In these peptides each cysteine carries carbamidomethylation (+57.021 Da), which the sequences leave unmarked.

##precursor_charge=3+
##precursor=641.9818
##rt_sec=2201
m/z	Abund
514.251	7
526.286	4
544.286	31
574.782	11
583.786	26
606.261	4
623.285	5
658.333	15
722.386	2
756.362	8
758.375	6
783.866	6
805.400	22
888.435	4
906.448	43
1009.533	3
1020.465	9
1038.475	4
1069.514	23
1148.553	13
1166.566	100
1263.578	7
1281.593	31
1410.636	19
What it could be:
* MLLGVEDPYTFNPYHK [99%]
Formula: C90H130N20O25S
Calculated monoisotopic mass: 1922.9237 Da
Explained intensity: 90%
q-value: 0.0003
Observed mass: 1922.924 Da
Order not shown by the fragments: M1-L3, G4-V5, P13-K16
Fragment matches:
y4: 544.286
y9-H2O(2+): 574.782
y9(2+): 583.786
internal PYTFN: 623.285
y5: 658.333
b7: 758.375
y13(2+): 783.866
y6: 805.400
y7-H2O: 888.435
y7: 906.448
y8: 1069.514
y9-H2O: 1148.553
y9: 1166.566
y10-H2O: 1263.578
y10: 1281.593
y11: 1410.636

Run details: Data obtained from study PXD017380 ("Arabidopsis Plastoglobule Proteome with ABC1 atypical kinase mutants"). The sample originates from Arabidopsis thaliana. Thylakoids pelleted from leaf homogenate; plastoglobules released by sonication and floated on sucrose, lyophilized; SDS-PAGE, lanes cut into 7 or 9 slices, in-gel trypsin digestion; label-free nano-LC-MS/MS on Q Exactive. Experimental condition: strain: Col-0; time: 2.5 weeks growth; medium: soil, 16 hour photoperiod. The proteins were cleaved with trypsin. The instrument in this experiment was Q Exactive.